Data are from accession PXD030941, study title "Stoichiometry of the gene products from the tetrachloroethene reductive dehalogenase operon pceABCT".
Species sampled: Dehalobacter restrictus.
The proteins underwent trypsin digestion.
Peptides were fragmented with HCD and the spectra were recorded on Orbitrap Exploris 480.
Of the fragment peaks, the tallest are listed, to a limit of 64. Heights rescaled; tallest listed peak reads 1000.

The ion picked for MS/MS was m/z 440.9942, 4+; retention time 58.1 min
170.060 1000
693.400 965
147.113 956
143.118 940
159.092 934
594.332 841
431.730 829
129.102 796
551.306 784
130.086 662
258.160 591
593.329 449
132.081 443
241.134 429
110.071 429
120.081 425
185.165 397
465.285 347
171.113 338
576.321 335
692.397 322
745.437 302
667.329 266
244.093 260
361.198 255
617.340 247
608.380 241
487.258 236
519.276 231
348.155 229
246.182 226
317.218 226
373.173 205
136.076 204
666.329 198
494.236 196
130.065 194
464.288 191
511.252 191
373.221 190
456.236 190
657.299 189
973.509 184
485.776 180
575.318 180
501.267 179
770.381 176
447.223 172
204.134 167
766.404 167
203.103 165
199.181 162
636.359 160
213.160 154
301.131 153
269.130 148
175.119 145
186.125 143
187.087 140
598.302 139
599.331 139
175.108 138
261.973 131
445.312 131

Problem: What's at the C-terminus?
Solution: It is lysine (K).

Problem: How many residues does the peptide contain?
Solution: 17 residues in total.

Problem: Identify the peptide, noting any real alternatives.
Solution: TTTSVGLGDALHYLGKK
ID confidence: 0.99

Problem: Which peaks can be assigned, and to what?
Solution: y1 147.11, y4 445.31, y5 608.38, y6 745.44, y6²⁺ 373.22, y8²⁺ 465.29, y10²⁺ 551.31, y12²⁺ 636.36, b2 203.10, y1-H2O 129.10, y1-NH3 130.09, y11-NH3²⁺ 599.33, b4-H2O 373.17, a2 175.11, internal-GDA 244.09, immonium H 110.07, immonium Y 136.08
Looks chimeric with: WVEFAVK, charge 2, m/z 439.74; its peaks: y2 246.18, y3 317.22, y4 464.29, y5 593.33, y6 692.40